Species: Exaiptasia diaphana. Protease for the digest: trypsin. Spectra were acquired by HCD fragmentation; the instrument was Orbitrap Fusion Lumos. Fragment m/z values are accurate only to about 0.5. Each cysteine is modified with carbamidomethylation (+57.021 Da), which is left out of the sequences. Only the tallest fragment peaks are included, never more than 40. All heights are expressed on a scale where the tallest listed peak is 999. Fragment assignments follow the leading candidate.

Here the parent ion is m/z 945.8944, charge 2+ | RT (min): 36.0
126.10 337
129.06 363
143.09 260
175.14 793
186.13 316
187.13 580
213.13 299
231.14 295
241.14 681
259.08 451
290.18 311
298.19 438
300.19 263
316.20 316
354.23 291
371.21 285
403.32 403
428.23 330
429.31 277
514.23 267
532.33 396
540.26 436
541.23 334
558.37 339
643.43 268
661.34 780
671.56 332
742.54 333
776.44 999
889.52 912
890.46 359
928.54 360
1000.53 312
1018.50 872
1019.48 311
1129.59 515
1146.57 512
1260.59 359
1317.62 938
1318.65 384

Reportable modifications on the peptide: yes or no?
None to report.

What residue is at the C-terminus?
That is arginine (R).

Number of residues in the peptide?
Number of residues: 16.

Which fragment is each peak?
776.44 y6
1317.62 y11
889.52 y7
1018.50 y8
175.14 y1
661.34 y5
241.14 b2-H2O
1146.57 y9
259.08 b2
403.32 y3
532.33 y4
1318.65 y11 isotope
890.46 y7 isotope
1260.59 y10
290.18 y2
1019.48 y8 isotope
231.14 a2
371.21 b3-NH3
643.43 y5-H2O
514.23 y4-H2O

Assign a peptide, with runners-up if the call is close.
- EEEGEGNQELDEELDR - very strong